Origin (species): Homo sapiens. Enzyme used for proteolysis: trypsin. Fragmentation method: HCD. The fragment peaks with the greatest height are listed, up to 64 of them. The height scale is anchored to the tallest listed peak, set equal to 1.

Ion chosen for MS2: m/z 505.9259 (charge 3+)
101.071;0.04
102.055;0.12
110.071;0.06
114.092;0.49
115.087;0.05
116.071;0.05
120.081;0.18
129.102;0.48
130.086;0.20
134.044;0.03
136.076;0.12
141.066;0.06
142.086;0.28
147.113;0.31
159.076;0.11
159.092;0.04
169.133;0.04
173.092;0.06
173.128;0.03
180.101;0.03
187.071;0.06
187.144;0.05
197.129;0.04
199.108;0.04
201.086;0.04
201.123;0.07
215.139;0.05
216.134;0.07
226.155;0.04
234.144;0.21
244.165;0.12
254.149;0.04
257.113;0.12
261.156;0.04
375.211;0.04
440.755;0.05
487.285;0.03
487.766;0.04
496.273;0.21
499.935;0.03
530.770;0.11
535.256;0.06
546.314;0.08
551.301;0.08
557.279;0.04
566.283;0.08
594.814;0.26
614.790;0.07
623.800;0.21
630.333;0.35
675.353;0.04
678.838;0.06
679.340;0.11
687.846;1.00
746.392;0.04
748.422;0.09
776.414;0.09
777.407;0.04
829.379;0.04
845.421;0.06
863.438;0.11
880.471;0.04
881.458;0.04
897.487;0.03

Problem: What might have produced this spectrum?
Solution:
1) [Acetyl]-VDASGRAAAEGWRK | firm

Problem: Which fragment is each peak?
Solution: imm(E) 102.055, a1 114.092, y1-H2O 129.102, y1-NH3 130.086, internal-AS-H2O 141.066, b1 142.086, y1 147.113, internal-AS 159.076, imm(W) 159.092, internal-AE-CO 173.092, internal-DA 187.071, internal-AE 201.086, b2 257.113, y4 546.314, y10(2+) 551.301, y11(2+) 594.814, y12(2+) 630.333, y5 675.353, y13-H2O(2+) 678.838, y13(2+) 687.846, y6 746.392